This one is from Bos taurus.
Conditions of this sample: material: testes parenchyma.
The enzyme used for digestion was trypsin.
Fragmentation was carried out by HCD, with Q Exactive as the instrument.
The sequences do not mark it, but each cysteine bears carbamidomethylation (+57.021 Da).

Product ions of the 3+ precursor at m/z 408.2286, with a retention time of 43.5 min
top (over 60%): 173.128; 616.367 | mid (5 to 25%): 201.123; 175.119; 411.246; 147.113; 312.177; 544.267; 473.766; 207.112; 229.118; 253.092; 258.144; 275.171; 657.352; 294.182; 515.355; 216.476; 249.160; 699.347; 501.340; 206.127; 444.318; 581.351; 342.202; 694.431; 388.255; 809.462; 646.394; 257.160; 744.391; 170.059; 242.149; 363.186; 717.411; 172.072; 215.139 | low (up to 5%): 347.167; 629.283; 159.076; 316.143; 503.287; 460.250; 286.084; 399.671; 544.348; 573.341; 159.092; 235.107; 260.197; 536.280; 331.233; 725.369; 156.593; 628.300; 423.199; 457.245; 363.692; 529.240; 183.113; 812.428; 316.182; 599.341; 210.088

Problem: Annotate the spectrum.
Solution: {"175.119": "y1", "312.177": "y2", "156.593": "y2²⁺", "411.246": "y3", "206.127": "y3²⁺", "581.351": "y5", "694.431": "y6", "809.462": "y7", "473.766": "y8²⁺", "529.240": "b4", "699.347": "b6", "812.428": "b7", "249.160": "a2"}

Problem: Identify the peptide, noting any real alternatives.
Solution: YLHDLGIVHR (99%)

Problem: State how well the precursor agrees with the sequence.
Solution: Theoretical m/z 408.2279; mass error +1.7 ppm.

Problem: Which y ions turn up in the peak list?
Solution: y1, y2, y3, y5, y6, y7 and y8.

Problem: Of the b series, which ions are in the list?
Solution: b4, b6 and b7.